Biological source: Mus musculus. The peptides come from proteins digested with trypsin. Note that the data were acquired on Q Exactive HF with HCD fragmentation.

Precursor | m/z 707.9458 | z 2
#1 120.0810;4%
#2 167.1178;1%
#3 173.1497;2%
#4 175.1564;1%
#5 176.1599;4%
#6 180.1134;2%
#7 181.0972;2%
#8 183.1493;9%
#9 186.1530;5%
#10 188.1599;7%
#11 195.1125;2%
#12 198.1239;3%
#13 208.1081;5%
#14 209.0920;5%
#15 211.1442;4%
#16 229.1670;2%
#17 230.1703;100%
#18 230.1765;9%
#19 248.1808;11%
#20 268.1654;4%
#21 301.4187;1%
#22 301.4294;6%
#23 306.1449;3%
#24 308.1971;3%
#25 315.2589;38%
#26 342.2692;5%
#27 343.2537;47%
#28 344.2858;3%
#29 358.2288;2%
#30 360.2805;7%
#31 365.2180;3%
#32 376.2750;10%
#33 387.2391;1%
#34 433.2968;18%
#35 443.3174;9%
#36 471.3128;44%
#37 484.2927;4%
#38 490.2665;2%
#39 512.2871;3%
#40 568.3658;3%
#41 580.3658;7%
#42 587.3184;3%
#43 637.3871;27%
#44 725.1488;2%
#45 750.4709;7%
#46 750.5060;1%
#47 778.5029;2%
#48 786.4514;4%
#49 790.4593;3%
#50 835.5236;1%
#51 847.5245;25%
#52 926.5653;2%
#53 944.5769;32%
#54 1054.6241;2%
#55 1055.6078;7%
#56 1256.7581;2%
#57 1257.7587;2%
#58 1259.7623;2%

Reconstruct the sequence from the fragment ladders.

Precursor at m/z 707.9458 and 2+, hence neutral mass 1413.877 Da.

With water plus a proton (19.018) as the starting point, the y ladder from the C-terminus reads:
y1 376.2750: +357.2572 = K(+229.16)
y2 433.2968: +57.0218 = G
y3 580.3658: +147.0690 = F
y4 637.3871: +57.0213 = G
y5 750.4709: +113.0838 = L/I
y6 847.5245: +97.0536 = P
y7 944.5769: +97.0524 = P
Taking the last y ion from MH+ leaves 470.31 = possibly L/I + Q, after taking off the terminal +229.16

In the b series, reading runs from the N-terminus and begins at a proton (1.007):
b1 343.2537: +342.2464 = L/I with the terminal +229.16
b2 471.3128: +128.0591 = Q
b3 568.3658: +97.0530 = P
b5 778.5029: +210.1371 = possibly L/I + P
b6 835.5236: +57.0207 = G
Subtracting water and the last b ion from MH+: 561.35 = unidentified residues

The peptide [+229.1629]-IQPPLGFGK[+229.1629] is the match, with a theoretical mass of 1413.875 Da. Note that the steps do not separate L from I.

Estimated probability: 0.99
Fragment ions:
376.28 → y1
433.30 → y2
580.37 → y3
637.39 → y4
750.47 → y5
847.52 → y6
944.58 → y7
343.25 → b1
471.31 → b2
568.37 → b3
778.50 → b5
835.52 → b6
1055.61 → y8-17
315.26 → a1
443.32 → a2
750.51 → a5
167.12 → internal-PP-28
183.15 → internal-PL-28
195.11 → internal-PP
211.14 → internal-PL
268.17 → internal-PLG
308.20 → internal-PPL
365.22 → internal-PPLG
512.29 → internal-PPLGF
120.08 → immonium F
230.17 → tag ion